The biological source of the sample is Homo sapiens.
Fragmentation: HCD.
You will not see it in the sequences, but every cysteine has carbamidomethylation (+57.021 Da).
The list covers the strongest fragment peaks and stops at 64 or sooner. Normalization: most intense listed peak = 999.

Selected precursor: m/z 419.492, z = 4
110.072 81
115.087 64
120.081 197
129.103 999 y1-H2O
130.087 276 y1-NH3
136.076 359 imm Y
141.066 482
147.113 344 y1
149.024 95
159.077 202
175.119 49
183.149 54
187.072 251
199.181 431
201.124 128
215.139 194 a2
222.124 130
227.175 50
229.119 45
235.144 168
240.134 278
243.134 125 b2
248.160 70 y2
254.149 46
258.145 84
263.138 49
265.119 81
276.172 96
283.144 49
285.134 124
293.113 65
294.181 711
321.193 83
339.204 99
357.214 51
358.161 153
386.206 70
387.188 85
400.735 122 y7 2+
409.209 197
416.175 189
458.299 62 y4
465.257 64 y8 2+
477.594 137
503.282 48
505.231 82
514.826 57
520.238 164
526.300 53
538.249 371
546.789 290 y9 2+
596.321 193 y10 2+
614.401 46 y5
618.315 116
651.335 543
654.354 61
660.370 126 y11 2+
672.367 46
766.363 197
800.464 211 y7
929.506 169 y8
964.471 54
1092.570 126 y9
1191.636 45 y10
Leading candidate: [+42.0106]-VTIKVYEGERPLTK
Match confidence: 0.99
Modifications: acetylation on the N-terminus | Theoretical neutral mass: 1673.9352 Da | Matched intensity: 36% | Cleavages seen: 10 of 13 | Protein: Endoplasmic reticulum chaperone BiP (HSPA5, P11021) | Protein positions: 461-474 | Species: Homo sapiens | Neutral mass: 1673.939 Da